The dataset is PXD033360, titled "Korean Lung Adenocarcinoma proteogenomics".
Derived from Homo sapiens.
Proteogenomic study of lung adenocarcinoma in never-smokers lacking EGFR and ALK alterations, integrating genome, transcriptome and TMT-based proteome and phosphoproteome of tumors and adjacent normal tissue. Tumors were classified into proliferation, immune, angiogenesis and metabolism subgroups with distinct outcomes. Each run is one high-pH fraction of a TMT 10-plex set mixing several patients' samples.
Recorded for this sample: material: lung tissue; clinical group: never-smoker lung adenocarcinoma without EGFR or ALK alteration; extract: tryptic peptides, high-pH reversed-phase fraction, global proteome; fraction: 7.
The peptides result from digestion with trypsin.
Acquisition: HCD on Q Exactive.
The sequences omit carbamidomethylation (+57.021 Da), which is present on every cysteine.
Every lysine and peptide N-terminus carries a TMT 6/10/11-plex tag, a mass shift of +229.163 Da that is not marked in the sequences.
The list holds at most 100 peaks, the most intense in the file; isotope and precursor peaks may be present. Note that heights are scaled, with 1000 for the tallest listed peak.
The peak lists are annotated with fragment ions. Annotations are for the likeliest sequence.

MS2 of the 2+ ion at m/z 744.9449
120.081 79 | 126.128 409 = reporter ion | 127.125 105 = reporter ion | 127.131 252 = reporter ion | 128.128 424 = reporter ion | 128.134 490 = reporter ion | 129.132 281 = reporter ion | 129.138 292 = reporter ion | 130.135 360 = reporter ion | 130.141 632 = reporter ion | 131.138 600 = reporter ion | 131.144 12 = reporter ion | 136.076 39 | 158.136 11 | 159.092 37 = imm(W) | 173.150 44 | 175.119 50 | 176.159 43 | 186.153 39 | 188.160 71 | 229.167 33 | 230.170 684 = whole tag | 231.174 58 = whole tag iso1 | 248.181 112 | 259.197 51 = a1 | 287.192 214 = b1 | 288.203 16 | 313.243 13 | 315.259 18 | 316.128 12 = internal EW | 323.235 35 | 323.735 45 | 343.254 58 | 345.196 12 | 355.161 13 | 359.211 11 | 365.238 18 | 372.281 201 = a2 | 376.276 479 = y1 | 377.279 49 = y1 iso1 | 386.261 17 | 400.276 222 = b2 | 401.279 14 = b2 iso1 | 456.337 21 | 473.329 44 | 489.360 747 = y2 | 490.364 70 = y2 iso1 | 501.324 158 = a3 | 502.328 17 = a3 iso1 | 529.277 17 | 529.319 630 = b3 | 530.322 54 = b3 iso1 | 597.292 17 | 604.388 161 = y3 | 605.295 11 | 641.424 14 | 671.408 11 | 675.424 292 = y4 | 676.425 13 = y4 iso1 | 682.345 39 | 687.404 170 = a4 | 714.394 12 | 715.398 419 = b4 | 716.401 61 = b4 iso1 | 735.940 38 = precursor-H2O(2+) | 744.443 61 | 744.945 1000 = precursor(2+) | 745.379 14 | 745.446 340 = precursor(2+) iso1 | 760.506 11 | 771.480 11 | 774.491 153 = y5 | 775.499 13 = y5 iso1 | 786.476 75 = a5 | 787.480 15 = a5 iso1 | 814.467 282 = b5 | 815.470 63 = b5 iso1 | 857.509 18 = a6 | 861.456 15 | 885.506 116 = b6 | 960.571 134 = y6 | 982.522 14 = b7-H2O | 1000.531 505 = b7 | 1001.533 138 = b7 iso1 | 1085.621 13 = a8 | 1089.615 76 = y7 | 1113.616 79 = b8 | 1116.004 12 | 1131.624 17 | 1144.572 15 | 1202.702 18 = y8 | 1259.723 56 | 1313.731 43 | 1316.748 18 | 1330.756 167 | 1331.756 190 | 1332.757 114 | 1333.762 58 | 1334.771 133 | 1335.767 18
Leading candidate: GLEWVAN[Deamidated]IK (confidence 99%)
Modified residues: deamidation on N7; Elemental formula: C64[13C]8H115N13[15N]2O18; Monoisotopic mass: 1487.8754 Da; Intensity explained: 86%; Bonds covered: 8 of 8; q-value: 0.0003; Organism: Homo sapiens; Measured neutral mass: 1487.875 Da; Residues whose order the peaks leave open: none